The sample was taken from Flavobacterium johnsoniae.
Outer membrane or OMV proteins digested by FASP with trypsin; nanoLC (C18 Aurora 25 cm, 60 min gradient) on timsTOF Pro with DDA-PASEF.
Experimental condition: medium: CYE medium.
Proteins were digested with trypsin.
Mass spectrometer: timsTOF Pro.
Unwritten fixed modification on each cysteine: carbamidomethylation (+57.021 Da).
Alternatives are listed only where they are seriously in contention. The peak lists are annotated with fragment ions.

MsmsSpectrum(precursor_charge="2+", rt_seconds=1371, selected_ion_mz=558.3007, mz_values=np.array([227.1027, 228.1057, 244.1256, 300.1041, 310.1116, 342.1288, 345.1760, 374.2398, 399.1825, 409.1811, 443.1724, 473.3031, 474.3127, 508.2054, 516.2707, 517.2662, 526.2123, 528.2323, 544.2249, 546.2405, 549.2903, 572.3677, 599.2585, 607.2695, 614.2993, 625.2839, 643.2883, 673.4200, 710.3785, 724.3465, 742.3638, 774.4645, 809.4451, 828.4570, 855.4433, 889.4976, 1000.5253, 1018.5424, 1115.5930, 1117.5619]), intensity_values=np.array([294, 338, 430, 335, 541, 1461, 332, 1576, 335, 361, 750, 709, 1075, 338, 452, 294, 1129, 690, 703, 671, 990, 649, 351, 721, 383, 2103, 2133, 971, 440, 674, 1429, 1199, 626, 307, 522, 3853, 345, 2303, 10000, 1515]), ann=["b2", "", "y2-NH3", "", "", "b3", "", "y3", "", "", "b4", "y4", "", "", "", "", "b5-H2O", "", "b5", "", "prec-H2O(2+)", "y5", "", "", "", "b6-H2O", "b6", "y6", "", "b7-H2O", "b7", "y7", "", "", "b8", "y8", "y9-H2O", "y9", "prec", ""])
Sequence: PEDTTVVINK
Conf.: very strong
Also possible: nothing close
Mods: none
Elemental formula: C48H82N12O18
Mass error: -0.1 ppm
Explained intensity: 77%
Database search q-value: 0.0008
From protein: Lipid/polyisoprenoid-binding YceI-like domain-containing protein (SAMN05444388_101125, A0A1M5FVG6)